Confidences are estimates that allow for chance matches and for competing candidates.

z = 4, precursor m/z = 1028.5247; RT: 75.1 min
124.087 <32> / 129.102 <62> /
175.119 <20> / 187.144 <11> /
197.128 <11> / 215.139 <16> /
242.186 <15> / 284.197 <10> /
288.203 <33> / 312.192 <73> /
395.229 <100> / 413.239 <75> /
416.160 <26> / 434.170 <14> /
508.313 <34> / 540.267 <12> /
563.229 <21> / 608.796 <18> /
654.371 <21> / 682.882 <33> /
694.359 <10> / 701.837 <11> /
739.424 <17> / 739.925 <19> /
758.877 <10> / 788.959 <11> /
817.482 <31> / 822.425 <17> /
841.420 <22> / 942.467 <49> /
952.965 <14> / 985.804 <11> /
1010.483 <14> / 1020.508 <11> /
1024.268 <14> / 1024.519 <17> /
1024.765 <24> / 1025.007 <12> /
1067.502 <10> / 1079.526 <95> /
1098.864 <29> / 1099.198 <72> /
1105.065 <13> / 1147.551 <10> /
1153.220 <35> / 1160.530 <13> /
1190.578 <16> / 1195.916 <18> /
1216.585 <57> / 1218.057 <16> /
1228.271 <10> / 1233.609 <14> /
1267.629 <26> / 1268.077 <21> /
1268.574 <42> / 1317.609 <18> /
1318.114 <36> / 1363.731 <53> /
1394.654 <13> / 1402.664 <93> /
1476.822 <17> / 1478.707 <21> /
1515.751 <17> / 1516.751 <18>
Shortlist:
1. (ac)-GILTLKYPIEHGIVTNWDDMEKIWHHTFYNELR, 98%
Modified residues: acetylation on the N-terminus; Calculated mass: 4110.0462 Da; Precursor error: +5.7 ppm; Explained intensity: 46%; Measured neutral mass: 4110.070 Da
Assignments:
175.119,y1
288.203,y2
841.420,y6
942.467,y7
1079.526,y8
540.267,y8 2+
1216.585,y9
608.796,y9 2+
1402.664,y10
701.837,y10 2+
1515.751,y11
822.425,y12 2+
1067.502,y16 2+
1160.530,y17 2+
1268.077,y19 2+
1317.609,y20 2+
654.371,b11 2+
682.882,b12 2+
739.424,b13 2+
788.959,b14 2+
1024.268,precursor-NH3 4+
416.160,int. NWD
739.925,b13 2+ isotope
1024.519,precursor-NH3 4+ isotope
1024.765,precursor-NH3 4+ 2nd isotope
1025.007,precursor-NH3 4+ 3rd isotope
1268.574,y19 2+ isotope
1318.114,y20 2+ isotope
1516.751,y11 isotope

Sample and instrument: Source species: Homo sapiens. Enzyme used for proteolysis: trypsin. Peptides were fragmented with HCD.